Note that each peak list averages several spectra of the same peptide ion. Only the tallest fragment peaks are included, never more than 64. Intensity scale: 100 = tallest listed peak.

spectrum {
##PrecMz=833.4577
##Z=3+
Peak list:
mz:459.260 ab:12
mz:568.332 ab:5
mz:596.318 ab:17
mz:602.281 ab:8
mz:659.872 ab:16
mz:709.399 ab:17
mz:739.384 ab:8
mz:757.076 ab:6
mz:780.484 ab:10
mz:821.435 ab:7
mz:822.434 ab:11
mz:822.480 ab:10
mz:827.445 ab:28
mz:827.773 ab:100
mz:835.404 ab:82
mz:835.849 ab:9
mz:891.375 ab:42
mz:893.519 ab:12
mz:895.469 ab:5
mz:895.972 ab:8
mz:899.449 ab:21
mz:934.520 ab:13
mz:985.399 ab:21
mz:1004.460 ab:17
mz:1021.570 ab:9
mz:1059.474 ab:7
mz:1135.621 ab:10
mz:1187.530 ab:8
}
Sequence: QTTSNVGHLNKPSIQALIHGLNR, probable, 90%
Modifications: none
Chemical formula: C107H180N36O33
Calculated monoisotopic mass: 2497.3514 Da
Matched intensity: 50%
Cleavages seen: 9 of 22
Matched peaks:
y4: 459.260
y5: 596.318
y12^2+: 659.872
y6: 709.399
b14^2+: 739.384
y21^3+: 757.076
y7: 822.480
p-18^3+: 827.445
p-17^3+: 827.773
y8: 893.519
b17^2+: 895.469
b17^2+ 13C: 895.972
y17^2+: 934.520
y9: 1021.570

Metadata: Taxonomy: Zea mays. These are CID spectra.